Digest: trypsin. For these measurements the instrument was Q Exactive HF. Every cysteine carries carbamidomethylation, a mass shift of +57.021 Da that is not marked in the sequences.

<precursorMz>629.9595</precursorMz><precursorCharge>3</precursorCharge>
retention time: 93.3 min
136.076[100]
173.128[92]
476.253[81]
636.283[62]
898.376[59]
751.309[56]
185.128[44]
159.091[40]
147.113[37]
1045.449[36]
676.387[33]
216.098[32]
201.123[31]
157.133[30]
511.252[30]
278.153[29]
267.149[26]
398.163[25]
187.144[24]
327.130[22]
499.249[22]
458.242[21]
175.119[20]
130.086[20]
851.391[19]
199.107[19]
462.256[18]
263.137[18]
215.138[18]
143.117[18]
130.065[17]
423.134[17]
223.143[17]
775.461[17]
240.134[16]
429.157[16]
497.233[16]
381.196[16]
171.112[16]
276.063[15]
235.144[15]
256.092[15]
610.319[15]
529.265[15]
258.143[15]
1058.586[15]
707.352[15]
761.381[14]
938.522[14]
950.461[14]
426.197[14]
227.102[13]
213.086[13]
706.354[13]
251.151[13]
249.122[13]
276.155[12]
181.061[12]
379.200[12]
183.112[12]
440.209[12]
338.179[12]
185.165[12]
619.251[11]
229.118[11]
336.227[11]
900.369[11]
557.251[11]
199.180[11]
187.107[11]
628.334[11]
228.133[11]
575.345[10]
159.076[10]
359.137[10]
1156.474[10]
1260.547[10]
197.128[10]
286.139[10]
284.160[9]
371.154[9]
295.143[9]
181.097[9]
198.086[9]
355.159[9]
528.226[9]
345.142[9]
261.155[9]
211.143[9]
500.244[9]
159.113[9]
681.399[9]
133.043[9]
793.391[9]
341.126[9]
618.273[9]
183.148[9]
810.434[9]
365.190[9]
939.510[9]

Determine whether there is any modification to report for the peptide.
No, none to report.

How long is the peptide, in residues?
17 amino acid residues.

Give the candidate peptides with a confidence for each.
1. IAADGTVSQFFDCPTMK | near certain

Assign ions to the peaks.
130.09 is y_1-NH3+, 133.04 is immonium C(cam), 147.11 is y_1+, 157.13 is a_2+, 181.10 is y_3-H2O++, 185.13 is b_2+, 240.13 is internal GTV-H2O, 258.14 is internal GTV, 278.15 is y_2+, 341.13 is internal CPT-H2O, 345.14 is internal ADGT, 359.14 is internal CPT, 379.20 is y_3+, 423.13 is internal FDC, 458.24 is y_4-H2O+, 476.25 is y_4+, 511.25 is b_6-H2O+, 529.27 is b_6+, 610.32 is b_7-H2O+, 618.27 is y_5-H2O+, 619.25 is y_5-NH3+, 628.33 is b_7+, 636.28 is y_5+, 751.31 is y_6+, 898.38 is y_7+, 1045.45 is y_8+, 1156.47 is y_9-NH3+, 1260.55 is y_10+

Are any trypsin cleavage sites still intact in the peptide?
Count: 0.

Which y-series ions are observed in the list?
y1, y2, y3, y4, y5, y6, y7, y8 and y10.